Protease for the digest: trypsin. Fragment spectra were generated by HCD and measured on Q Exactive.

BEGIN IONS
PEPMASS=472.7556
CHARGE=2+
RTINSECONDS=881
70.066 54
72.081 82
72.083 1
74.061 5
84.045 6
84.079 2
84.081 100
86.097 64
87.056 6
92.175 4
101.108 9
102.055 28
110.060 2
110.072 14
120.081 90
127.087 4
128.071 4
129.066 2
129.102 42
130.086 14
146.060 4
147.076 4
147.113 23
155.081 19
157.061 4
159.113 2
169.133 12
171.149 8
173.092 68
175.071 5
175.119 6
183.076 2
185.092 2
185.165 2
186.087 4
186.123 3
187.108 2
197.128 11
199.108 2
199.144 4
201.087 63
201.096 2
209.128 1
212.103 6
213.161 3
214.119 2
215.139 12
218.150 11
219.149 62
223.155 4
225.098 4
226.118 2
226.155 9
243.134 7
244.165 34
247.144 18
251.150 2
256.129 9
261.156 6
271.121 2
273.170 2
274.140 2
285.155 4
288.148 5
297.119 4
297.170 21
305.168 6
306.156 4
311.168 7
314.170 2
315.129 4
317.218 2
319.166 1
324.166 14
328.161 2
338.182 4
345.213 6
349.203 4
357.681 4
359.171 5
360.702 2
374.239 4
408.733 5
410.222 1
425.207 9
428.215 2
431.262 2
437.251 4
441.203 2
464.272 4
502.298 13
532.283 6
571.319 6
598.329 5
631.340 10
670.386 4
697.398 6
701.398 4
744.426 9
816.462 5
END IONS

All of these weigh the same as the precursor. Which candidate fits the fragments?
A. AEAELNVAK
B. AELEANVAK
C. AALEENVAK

Candidate B. Matched b and y ion counts: 6 for A, 9 for B and 4 for C.

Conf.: secure
Explained peaks: immonium V = 72.081, immonium E-H2O = 84.045, immonium K-NH3 = 84.081, immonium L/I = 86.097, immonium N = 87.056, immonium K = 101.108, immonium E = 102.055, y(1)-H2O = 129.102, y(1)-NH3 = 130.086, y(1) = 147.113, a(2) = 173.092, b(2)-H2O = 183.076, b(2) = 201.087, y(2) = 218.150, internal ANV = 285.155, internal EAN-H2O = 297.119, b(3) = 314.170, internal EAN = 315.129, y(3) = 317.218, b(4)-H2O = 425.207, internal LEAN = 428.215, y(4) = 431.262, y(5) = 502.298, y(6) = 631.340, y(7) = 744.426